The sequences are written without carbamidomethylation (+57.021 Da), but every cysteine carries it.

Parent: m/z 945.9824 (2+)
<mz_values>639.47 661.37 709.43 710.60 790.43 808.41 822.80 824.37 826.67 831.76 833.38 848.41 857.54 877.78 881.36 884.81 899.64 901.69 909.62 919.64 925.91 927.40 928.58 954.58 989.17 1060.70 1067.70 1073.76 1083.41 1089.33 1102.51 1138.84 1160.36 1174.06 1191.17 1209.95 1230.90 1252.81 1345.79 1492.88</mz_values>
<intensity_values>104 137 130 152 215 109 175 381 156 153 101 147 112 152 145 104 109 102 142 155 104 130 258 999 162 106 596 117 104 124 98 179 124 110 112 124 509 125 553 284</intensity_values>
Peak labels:
| m/z | ion |
|---|---|
| 639.47 | y5 |
| 661.37 | b6 |
| 710.60 | y6 |
| 824.37 | b7 |
| 857.54 | y7 |
| 919.64 | b8-H2O |
| 954.58 | y8 |
| 1067.70 | y9 |
| 1230.90 | y10 |
| 1252.81 | b11 |
| 1345.79 | y11 |
| 1492.88 | y12 |
Sequence: VLDAFDYIPFAYLTDK (0.99)
PTMs: none
Molecular formula: C92H131N17O26
Calculated monoisotopic mass: 1889.9451 Da
Intensity explained: 52%
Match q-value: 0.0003
Source protein: ABC-2 type transport system permease protein (NWMN_1866, A0A0H3K9B5)
Position in protein: 195-210
Taxon: Staphylococcus aureus
Measured neutral mass: 1889.950 Da
Residues the ladder does not order: V1-A4, Y12-K16

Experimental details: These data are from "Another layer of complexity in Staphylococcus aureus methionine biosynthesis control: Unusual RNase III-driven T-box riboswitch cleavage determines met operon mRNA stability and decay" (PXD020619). Species: Staphylococcus aureus subsp. aureus str. Newman. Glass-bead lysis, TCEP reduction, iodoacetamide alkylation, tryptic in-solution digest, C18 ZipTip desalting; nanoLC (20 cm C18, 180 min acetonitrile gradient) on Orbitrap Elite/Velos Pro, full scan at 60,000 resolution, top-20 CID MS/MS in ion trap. Peptides were generated by digestion with trypsin. Fragmentation used: CID. Fragment m/z values are accurate only to about 0.5.